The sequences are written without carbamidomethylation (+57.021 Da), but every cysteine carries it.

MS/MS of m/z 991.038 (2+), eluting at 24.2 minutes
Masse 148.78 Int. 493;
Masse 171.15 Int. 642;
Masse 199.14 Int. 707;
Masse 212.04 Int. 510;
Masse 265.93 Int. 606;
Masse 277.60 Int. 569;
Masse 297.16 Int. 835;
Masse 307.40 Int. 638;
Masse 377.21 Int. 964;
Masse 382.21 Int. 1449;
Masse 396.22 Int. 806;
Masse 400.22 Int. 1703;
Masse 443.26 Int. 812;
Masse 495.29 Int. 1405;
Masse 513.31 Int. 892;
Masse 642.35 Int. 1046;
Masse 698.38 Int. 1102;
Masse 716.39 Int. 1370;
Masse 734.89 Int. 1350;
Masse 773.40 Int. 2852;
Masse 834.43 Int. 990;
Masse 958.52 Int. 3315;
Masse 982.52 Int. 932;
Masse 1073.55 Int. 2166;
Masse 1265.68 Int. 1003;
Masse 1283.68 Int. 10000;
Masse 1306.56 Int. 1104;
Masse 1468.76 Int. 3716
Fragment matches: 377.21 [y3 +TEK], 716.39 [y6 +PIE], 773.40 [y7 +G], 958.52 [y9 +GK], 1073.55 [y10 +D], 1283.68 [y12 +PI], 642.35 [y12²⁺], 1468.76 [y14 +GQ], 734.89 [y14²⁺], 199.14 [b2 +VV], 400.22 [b4 +NS], 513.31 [b5 +L], 698.38 [b7 +GQ], 1265.68 [b13], 382.21 [b4-H2O], 495.29 [b5-H2O], 171.15 [a2], 982.52 [precursor-NH3²⁺], 396.22 [internal LGQP]
Peptide call: VVNSLGQPIDGKGPIETEK - 99%
Mods: none; Calculated monoisotopic mass: 1980.0528 Da; Protein match: ATP synthase subunit alpha (atpA, B0MFM7); Protein positions: 107-125; Order taken from the database: N3-S4, G6-Q7, P8-I9, G11-K12, P14-E16, T17-K19

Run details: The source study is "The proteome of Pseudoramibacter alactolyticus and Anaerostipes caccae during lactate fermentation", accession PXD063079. Organisms in this study: Anaerostipes caccae and Pseudoramibacter alactolyticus. Conditions of this sample: material: cells; time: mid-exponential phase. Digestion protease: trypsin. These are HCD spectra acquired on Q Exactive.